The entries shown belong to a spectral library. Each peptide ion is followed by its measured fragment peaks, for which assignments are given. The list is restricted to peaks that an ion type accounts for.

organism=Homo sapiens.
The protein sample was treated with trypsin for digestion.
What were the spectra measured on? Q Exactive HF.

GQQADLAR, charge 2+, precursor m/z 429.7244
101.071	19	Q immonium
112.087	6	R-NH3 immonium
157.109	5	y1-H2O
158.092	19	a2
169.061	43	b2-NH3
175.119	100	y1
186.088	43	b2
229.130	5	y2-NH3
246.156	25	y2
297.119	8	b3-NH3
314.143	6	b3
315.131	4	int. QAD
328.180	21	y6-H2O(2+)
328.676	4	y6-NH3(2+)
359.241	50	y3
401.213	35	y7(2+)
474.267	25	y4
545.306	49	y5
655.356	7	y6-H2O
656.335	20	y6-NH3
673.362	66	y6
Certainty: 99%

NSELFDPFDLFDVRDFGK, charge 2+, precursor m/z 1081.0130
102.055	23	E immonium
120.081	17	F immonium
184.071	9	b2-H2O
185.055	5	b2-NH3
202.082	100	b2
204.136	8	y2
217.082	5	int. SE
313.114	26	b3-H2O
314.098	8	b3-NH3
330.167	7	int. SEL
331.125	95	b3
351.206	8	y3
360.155	16	int. FDP
376.189	7	int. LFD
426.197	6	b4-H2O
427.185	7	b4-NH3
444.209	27	b4
622.335	16	y5
721.398	60	y6
728.367	21	y12(2+)
836.424	17	y7
859.422	5	y14(2+)
983.496	10	y8
1096.579	32	y9
1211.601	9	y10
1358.658	6	y11
1455.731	83	y12
1570.734	8	y13
1717.811	7	y14
Certainty: 99%

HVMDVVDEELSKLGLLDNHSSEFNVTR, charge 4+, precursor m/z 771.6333
102.055	12	E immonium
110.072	100	H immonium
120.081	6	F immonium
173.128	63	int. LS-CO
175.119	17	y1
201.122	21	int. LS
209.140	85	a2
215.103	10	int. DV
216.134	18	int. SK
237.135	58	b2
245.075	9	int. DE
247.074	16	int. MD
252.109	4	int. NH
284.197	4	int. LGL
346.143	22	int. VMD
350.163	9	b3-H2O
374.121	7	int. DEE
483.202	11	b4
529.752	4	y9-H2O(2+)
538.758	5	y9(2+)
582.267	20	b5
595.780	12	y10(2+)
636.340	10	y5
681.337	15	b6
765.385	5	y6
794.887	17	y14(2+)
795.389	25	y14(2+) 13C
796.368	15	b7
842.913	10	y15-NH3(2+)
851.427	19	y15(2+)
852.423	44	y7
925.401	11	b8
939.451	41	y8
950.478	9	y17-NH3(2+)
958.989	16	y17(2+)
1015.524	4	y18(2+)
1054.451	21	b9
1076.514	8	y9
1144.570	4	y20(2+)
1167.532	4	b10
1190.556	8	y10
1254.580	5	b11
1305.567	4	y11
Certainty: 99%

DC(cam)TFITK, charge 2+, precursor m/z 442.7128
101.108	3	K immonium
120.081	25	F immonium
129.102	63	y1-H2O
130.086	35	y1-NH3
133.043	5	C(cam) immonium
147.113	53	y1
230.149	23	y2-H2O
248.070	12	a2
248.160	100	y2
276.065	22	b2
344.198	5	int. TFI-H2O
359.102	6	b3-H2O
361.245	40	y3
362.207	15	int. TFI
377.113	6	b3
385.200	3	y6(2+)
463.259	4	int. TFIT
508.311	28	y4
609.361	50	y5
Certainty: 99%